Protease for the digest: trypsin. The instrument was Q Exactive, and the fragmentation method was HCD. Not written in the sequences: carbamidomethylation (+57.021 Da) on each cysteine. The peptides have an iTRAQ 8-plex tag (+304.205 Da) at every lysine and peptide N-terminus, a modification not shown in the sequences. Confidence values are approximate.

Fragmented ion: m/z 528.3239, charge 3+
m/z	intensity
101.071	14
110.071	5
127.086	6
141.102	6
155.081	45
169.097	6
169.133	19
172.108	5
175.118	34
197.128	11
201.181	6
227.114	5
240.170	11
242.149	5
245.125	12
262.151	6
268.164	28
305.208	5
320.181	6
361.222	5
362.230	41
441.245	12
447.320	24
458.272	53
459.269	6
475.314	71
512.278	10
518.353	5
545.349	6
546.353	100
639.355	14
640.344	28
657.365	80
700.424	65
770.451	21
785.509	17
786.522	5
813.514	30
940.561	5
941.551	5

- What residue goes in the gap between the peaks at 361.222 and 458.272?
  Gap: 97.050 | Match: proline (P) | Residue mass: 97.053

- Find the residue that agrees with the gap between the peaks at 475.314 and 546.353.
  The interval measures 71.039 and matches alanine (A), residue mass 71.037.

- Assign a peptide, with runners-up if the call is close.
  GLAPGLIQAPVSR
Estimated confidence: 99%
Competing matches: none

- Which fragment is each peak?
  546.353,b3
657.365,y6
475.314,b2
700.424,b5
458.272,y4
155.081,int. PG
362.230,b1
175.118,y1
813.514,b6
268.164,int. PGL
640.344,y6-NH3
447.320,a2
770.451,y7
169.133,int. PV-CO
101.071,imm Q
639.355,y6-H2O
245.125,y2-NH3
441.245,y4-NH3
197.128,int. PV
512.278,y5-NH3
127.086,int. PG-CO
320.181,y6-H2O^2
169.097,int. AP
262.151,y2
141.102,int. AP-CO
361.222,y3
242.149,int. IQ
940.561,y9
518.353,a3
172.108,y3-H2O^2

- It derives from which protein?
  Mitochondrial carrier protein (PCOR1329_LOCUS81173, A0ABN9Y2V0, Prorocentrum cordatum), residues 77 to 89.

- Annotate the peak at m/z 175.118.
  The peak at m/z 175.118 is y1: the last residue (R), charge 1+.

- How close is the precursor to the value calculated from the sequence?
  -0.7 ppm, based on a calculated m/z of 528.3243.